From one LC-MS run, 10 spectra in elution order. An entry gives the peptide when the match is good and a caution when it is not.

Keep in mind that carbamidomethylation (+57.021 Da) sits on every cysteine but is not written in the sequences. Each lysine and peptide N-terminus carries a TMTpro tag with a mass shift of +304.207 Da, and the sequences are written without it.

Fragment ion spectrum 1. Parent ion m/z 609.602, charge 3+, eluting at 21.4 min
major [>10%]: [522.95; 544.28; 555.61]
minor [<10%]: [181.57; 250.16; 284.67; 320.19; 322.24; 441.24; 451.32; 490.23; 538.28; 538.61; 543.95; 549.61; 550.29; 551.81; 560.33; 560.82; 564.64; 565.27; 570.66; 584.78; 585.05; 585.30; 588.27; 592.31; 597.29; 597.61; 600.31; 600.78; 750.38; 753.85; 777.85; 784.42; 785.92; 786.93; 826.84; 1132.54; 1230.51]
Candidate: TAM[Oxidation]GS[Phospho]NQAS[Phospho]PARR
Certainty: low
Not ruled out: T[Phospho]AM[Oxidation]GSNQAS[Phospho]PARR (very low)
The fragments leave the site open.
Interpreted peaks, assuming the first:
- b12-98^2, 777.85
- y4^2, 250.16
- parent-64^3, 588.27
- b12^2, 826.84
- y8^2, 490.23
- y8-98^2, 441.24
- b5-98, 750.38
- b9-98, 1230.51
- y5-98^2, 284.67
- y6-98^2, 320.19

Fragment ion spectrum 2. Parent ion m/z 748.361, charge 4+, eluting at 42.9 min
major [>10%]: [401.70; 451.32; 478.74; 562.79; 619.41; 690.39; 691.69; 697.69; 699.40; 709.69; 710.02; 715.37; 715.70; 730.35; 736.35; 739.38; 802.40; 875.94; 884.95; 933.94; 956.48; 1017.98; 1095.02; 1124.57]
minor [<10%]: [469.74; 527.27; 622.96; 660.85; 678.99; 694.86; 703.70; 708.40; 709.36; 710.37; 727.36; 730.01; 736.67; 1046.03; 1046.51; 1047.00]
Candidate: HSASDPGPAPVVNSSS[Phospho]RSSS[Phospho]PAK
Certainty: very low
Not ruled out: HSASDPGPAPVVNSSSRSS[Phospho]S[Phospho]PAK (very low); HSASDPGPAPVVNSS[Phospho]SRSSS[Phospho]PAK (very low); HSASDPGPAPVVNSSSRS[Phospho]SS[Phospho]PAK (very low)
The fragments leave the site open.
Interpreted peaks, assuming the first:
- b5, 802.40
- y18^3, 730.35
- b9^2, 562.79
- y14^2, 933.94
- b5^2, 401.70
- y18^2, 1095.02
- y3, 619.41
- y16^2, 1017.98
- y1, 451.32
- b7^2, 478.74
- b9, 1124.57
- b7, 956.48
- y14-98^2, 884.95
- y14^3, 622.96
- y16^3, 678.99
- b7-18^2, 469.74
- y18-98^2, 1046.03
- b11^2, 660.85
- b8^2, 527.27

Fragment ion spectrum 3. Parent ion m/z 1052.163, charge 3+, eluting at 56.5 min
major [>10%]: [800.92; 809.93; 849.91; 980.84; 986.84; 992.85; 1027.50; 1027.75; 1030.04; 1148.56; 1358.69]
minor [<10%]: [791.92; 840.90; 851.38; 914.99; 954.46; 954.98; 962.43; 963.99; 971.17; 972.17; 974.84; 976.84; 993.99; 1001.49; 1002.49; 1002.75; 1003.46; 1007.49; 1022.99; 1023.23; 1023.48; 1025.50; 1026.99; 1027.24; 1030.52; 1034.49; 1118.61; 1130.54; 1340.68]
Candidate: LREQGTESRSS[Phospho]T[Phospho]PLPTVSSSAENTR
Certainty: very low
Not ruled out: LREQGTESRS[Phospho]ST[Phospho]PLPTVSSSAENTR (very low); LREQGTES[Phospho]RSST[Phospho]PLPTVSSSAENTR (very low)
The fragments leave the site open.
Interpreted peaks, assuming the first:
- y13, 1358.69
- b12-98^2, 849.91
- y11, 1148.56
- y13-18, 1340.68
- b7, 1118.61
- b14-98^2, 954.98
- y10-17, 1034.49
- y8, 851.38
- y11-18, 1130.54

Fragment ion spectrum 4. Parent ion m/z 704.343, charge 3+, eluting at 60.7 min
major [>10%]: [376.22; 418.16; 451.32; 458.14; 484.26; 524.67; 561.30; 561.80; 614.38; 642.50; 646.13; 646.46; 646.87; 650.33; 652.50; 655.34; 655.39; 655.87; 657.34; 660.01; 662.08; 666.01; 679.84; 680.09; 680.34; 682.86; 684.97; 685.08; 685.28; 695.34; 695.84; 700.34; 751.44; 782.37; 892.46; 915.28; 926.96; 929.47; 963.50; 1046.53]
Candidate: no reliable match

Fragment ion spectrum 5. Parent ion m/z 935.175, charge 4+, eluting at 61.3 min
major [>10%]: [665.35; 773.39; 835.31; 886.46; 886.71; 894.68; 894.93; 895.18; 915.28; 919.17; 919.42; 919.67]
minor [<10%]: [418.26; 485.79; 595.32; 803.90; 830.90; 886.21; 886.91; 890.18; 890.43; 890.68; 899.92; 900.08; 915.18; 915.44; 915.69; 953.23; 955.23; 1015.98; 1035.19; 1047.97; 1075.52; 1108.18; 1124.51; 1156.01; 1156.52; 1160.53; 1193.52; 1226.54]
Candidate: GLM[Oxidation]AGGRPEGQYS[Phospho]EDEDTDTEEYREAK
Certainty: low
Interpreted peaks:
- parent-64^4+i, 919.42
- parent-64^4+2i, 919.67
- parent-64^4, 919.17
- y8^2, 665.35
- y10^2, 773.39
- b19-98^2+i, 1156.52
- b19-98^2, 1156.01
- y12-17^2, 886.91
- y11^2, 830.90
- y5^2, 485.79
- b17-98^2, 1047.97
- b9^2, 595.32
- b13-98^2, 803.90

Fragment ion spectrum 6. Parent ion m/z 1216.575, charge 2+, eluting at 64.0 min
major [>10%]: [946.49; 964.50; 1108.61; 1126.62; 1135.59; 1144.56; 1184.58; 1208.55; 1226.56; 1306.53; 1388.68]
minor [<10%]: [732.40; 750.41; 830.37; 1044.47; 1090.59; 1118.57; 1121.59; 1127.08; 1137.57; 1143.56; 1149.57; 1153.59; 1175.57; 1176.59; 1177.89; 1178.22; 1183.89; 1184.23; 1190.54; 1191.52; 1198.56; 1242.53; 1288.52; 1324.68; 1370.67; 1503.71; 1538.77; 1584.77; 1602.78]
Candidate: SRS[Phospho]DVDM[Oxidation]DPGSATAVLGPTR
Certainty: low
Not ruled out: S[Phospho]RSDVDM[Oxidation]DPGSATAVLGPTR (low)
The fragments leave the site open.
Interpreted peaks, assuming the first:
- y12, 1126.62
- b8, 1306.53
- y12-18, 1108.61
- parent-64^2, 1184.58
- b6-98, 946.49
- b8-98, 1208.55
- y14, 1388.68
- b6, 1044.47
- b8-64, 1242.53
- y16, 1602.78
- y14-64, 1324.68
- y14-18, 1370.67
- b4-98, 732.40
- b8-18, 1288.52
- y16-18, 1584.77
- y15, 1503.71
- y16-64, 1538.77
- b4, 830.37

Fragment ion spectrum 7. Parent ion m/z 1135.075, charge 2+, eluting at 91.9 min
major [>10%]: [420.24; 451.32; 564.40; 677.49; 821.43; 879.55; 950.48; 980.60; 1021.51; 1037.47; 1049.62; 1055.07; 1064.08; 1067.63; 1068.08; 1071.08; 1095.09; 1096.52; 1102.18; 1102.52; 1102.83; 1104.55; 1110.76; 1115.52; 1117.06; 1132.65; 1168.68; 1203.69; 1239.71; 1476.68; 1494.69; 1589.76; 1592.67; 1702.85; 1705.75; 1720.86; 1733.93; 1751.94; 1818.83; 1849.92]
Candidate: DSSVQEAT[Phospho]STSDILK
Certainty: low
Not ruled out: DSSVQEATS[Phospho]TSDILK (very low)
The fragments leave the site open.
Interpreted peaks, assuming the first:
- y3, 677.49
- y1, 451.32
- b7, 1021.51
- b1, 420.24
- b14, 1818.83
- b6, 950.48
- b12, 1592.67
- y2, 564.40
- y6, 980.60
- b12-98, 1494.69
- y14-98, 1751.94
- b14-98, 1720.86
- y14, 1849.92
- y7, 1067.63
- b13, 1705.75
- y7-18, 1049.62
- b5, 821.43
- b8-98, 1104.55
- y5, 879.55

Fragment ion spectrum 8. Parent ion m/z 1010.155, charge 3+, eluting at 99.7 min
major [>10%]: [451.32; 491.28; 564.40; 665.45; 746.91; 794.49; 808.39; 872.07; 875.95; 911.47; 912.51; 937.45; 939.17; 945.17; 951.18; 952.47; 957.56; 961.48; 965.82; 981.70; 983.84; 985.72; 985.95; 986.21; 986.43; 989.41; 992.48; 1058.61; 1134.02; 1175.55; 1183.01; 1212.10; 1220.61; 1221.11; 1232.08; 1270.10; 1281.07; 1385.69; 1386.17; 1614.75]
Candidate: ADAVY[Phospho]TGLNTRS[Phospho]QETYETLK
Certainty: low
Not ruled out: ADAVYT[Phospho]GLNTRS[Phospho]QETYETLK (very low); ADAVY[Phospho]TGLNT[Phospho]RSQETYETLK (very low)
The fragments leave the site open.
Interpreted peaks, assuming the first:
- y1, 451.32
- b2, 491.28
- y18-98^2+i, 1221.11
- y6, 1058.61
- y3, 665.45
- b12-98^2, 808.39
- b19-17^2, 1281.07
- y18-98^2, 1220.61
- y5, 957.56
- y4, 794.49
- y2, 564.40

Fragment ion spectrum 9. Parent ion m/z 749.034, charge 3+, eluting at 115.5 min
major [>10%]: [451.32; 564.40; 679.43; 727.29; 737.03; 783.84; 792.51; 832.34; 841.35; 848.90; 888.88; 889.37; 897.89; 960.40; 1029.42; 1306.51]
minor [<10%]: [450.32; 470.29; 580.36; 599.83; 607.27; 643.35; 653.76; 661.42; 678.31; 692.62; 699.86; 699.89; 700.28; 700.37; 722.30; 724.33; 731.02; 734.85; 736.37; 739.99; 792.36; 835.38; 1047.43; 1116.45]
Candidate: SNS[Phospho]SEASSGDFLDLK
Certainty: low
Not ruled out: S[Phospho]NSSEASSGDFLDLK (very low); SNSS[Phospho]EASSGDFLDLK (very low)
The fragments leave the site open.
Interpreted peaks, assuming the first:
- y1, 451.32
- y3, 679.43
- y2, 564.40
- b6, 960.40
- b5, 889.37
- y4, 792.51
- b10, 1306.51
- b7-18, 1029.42
- b7, 1047.43
- y3-18, 661.42
- b8-18, 1116.45
- y9^2, 643.35
- y5^2, 470.29
- y8^2, 599.83

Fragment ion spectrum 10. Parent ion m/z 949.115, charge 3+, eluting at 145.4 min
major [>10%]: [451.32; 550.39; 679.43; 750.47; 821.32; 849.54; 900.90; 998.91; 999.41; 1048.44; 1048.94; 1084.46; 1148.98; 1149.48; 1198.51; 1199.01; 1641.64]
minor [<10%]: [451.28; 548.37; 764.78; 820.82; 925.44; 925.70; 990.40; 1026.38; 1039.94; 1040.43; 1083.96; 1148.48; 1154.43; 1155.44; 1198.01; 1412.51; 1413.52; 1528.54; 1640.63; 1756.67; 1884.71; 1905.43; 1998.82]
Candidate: M[Oxidation]DSY[Phospho]EQEEDIDQIVAEVK
Certainty: fairly high
Interpreted peaks:
- y1, 451.32
- y2, 550.39
- y4, 750.47
- y3, 679.43
- y5, 849.54
- b10, 1640.63
- b5, 1026.38
- b8, 1412.51
- b6+i, 1155.44
- b6, 1154.43

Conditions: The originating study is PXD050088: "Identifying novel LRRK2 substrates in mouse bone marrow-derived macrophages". This one is from Mus musculus. Conditions of this sample: material: bone marrow-derived macrophages. Cleaved with trypsin. Acquired on Orbitrap Eclipse with CID.